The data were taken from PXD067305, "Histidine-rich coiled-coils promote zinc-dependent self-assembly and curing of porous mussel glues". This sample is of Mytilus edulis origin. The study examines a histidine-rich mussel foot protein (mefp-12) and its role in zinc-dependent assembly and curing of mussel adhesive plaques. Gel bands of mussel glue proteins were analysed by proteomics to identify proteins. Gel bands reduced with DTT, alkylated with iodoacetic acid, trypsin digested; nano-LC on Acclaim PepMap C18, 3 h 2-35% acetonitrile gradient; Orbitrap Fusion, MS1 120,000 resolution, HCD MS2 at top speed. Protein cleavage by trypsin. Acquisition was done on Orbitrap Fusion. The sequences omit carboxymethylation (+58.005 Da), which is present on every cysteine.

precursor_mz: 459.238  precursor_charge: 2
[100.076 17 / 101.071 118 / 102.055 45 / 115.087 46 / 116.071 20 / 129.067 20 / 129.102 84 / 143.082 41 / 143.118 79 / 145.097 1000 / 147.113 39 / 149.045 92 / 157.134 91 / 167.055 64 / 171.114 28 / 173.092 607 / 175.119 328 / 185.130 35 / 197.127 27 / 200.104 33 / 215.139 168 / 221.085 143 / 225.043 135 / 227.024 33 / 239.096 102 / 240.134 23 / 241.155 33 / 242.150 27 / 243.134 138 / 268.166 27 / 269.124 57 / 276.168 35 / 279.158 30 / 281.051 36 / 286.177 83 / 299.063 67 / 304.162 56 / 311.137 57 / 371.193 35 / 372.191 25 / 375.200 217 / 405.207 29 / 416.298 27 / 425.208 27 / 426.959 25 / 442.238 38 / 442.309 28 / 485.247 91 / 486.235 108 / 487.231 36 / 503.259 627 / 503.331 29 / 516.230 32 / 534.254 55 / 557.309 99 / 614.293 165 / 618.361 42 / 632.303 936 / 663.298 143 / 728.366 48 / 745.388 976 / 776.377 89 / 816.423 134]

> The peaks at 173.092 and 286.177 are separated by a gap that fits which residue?
The peaks are 113.085 apart, matching leucine or isoleucine (L/I) with residue mass 113.084.

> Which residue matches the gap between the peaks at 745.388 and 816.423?
Observed 71.035, residue mass 71.037, matched to alanine (A).

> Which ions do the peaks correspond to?
175.119 y1 +R; 304.162 y2 +E; 375.200 y3 +A; 503.259 y4 +Q; 632.303 y5 +E; 745.388 y6 +L; 816.423 y7 +A; 173.092 b2 +TA; 286.177 b3 +L; 485.247 y4-H2O; 486.235 y4-NH3; 614.293 y5-H2O; 728.366 y6-NH3; 268.166 b3-H2O; 145.097 a2; 157.134 int AL-CO; 185.130 int AL; 200.104 int QA; 215.139 int LE-CO; 243.134 int LE; 371.193 int LEQ; 101.071 Imm-Q; 102.055 Imm-E

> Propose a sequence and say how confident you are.
TALEQAER (prob. 99%)

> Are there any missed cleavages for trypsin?
Count: 0.

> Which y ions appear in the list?
y1, y2, y3, y4, y5, y6 and y7.